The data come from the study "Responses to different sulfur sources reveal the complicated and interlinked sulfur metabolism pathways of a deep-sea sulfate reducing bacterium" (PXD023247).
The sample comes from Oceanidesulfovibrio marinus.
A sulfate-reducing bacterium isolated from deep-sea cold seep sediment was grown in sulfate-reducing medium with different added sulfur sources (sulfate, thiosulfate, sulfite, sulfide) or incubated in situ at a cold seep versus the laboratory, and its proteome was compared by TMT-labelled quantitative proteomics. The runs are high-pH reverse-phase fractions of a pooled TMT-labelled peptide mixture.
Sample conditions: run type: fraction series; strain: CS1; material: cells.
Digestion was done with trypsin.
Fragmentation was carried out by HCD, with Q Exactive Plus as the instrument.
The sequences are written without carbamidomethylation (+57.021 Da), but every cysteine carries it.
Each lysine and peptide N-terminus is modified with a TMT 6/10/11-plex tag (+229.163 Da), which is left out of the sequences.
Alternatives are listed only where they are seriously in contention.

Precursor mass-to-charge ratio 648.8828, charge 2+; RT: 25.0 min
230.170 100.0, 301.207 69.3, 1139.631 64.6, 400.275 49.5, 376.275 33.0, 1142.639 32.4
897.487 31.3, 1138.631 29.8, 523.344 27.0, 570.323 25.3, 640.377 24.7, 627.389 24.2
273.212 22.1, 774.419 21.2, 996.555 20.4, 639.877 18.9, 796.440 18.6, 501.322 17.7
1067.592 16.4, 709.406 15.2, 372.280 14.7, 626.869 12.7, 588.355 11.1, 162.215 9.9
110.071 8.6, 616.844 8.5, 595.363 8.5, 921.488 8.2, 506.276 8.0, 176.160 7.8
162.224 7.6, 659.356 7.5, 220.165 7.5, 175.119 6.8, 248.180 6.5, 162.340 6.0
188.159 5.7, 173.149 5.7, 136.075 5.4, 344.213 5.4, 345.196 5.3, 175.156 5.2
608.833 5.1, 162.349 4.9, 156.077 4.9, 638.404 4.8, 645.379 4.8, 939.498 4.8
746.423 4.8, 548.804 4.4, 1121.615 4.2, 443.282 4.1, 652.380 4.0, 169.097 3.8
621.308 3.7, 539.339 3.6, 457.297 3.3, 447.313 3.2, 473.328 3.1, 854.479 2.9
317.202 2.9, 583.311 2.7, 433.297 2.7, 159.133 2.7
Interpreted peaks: 230.17 cleaved tag, 273.21 a1, 301.21 b1, 372.28 a2, 376.28 y1, 400.28 b2, 473.33 a3, 501.32 b3, 523.34 y2, 588.36 b4, 639.88 precursor-18(2+), 640.38 precursor-18(2+)+i, 645.38 b5, 652.38 y3, 709.41 y4, 746.42 a6, 774.42 b6, 796.44 y5, 897.49 y6, 921.49 b7, 996.56 y7
Peptide: AVTSGEFK (almost certain)
Precursor error: +1.5 ppm
Matched intensity: 57%
Bond coverage: 7 of 7
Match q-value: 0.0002
Measured neutral mass: 1295.751 Da
Order taken from the database: none